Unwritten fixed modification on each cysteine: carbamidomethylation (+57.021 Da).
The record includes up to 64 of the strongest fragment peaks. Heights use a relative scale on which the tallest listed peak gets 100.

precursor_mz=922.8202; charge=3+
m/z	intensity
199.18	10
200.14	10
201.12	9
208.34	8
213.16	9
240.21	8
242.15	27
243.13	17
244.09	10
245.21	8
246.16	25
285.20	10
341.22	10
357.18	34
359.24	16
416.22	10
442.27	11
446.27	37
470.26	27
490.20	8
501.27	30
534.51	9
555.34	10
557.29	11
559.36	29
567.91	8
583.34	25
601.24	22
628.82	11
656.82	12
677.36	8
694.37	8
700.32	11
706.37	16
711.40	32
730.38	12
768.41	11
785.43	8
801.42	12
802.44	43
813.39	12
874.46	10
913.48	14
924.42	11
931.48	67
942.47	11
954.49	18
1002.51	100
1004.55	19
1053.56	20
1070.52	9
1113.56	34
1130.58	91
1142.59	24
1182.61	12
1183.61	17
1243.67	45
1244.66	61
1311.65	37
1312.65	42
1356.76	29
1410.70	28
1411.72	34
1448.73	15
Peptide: LENLLQGGEVEEVIIQAENELSLAR
Posterior probability: 99%
Calculated monoisotopic mass: 2765.4447 Da
Mass error: -2.1 ppm
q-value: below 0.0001
Residues the ladder does not order: L1-E2, G8-E9, N19-E20, A24-R25
Annotated peaks: y9 at 1002.51, y10 at 1130.58, y8 at 931.48, y11 at 1243.67, y7 at 802.44, b12 iso1 at 1312.65, b12 at 1311.65, y4 at 446.27, b13 iso1 at 1411.72, b3 at 357.18, y10-NH3 at 1113.56, b6 at 711.40, y5 at 559.36, y12 at 1356.76, b13 at 1410.70, b4 at 470.26, internal LQ at 242.15, b5 at 583.34, y2 at 246.16, b10 at 1053.56, b9 at 954.49, b2 at 243.13, b11 iso1 at 1183.61, y3 at 359.24, y8-H2O at 913.48, b11 at 1182.61, y10-NH3(2+) at 557.29, b7 at 768.41, internal NLL at 341.22, internal LS at 201.12, internal VI at 213.16, b6-NH3 at 694.37

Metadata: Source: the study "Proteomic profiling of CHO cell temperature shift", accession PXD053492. Derived from Cricetulus griseus. Conditions of this sample: strain: CHO-K1 (monoclonal antibody producing); material: cells; medium: SFM-II; treatment: 37 °C (no shift). The sample was digested using trypsin. Peptides were fragmented with HCD and the spectra were recorded on Orbitrap Eclipse.